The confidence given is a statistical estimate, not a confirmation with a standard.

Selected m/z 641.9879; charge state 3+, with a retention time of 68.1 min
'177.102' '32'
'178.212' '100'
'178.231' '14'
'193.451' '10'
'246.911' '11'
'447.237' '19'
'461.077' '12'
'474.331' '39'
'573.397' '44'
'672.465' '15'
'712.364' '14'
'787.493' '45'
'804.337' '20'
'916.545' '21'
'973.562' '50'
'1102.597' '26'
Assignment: GFK[GG]ASGC[Carbamidomethyl]EGEDVVTLLK
Certainty: 0.99
Lower-ranked matches: none found
Elemental formula: C82H134N22O29S; Theoretical neutral mass: 1922.9408 Da; Mass error: +0.6 ppm; Backbone bonds with an ion: 8 of 16; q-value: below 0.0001; Protein: Hexokinase-2 (HK2, P52789); Taxon: Homo sapiens; Measured neutral mass: 1922.942 Da
Peak annotations: 177.102 a2 | 447.237 b3 | 474.331 y4 | 573.397 y5 | 672.465 y6 | 787.493 y7 | 804.337 b7-H2O | 916.545 y8 | 973.562 y9 | 1102.597 y10

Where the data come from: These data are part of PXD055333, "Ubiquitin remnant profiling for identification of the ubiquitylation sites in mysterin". The sample was taken from Homo sapiens. Conditions of this sample: strain: HEK293T; material: cells; genotype: mysterin ATPase mutant (K2426A/K2775A) overexpression; extract: K-ε-GG ubiquitin remnant peptide enrichment. Digested with trypsin. Spectra from Orbitrap Fusion Lumos, fragmentation method HCD.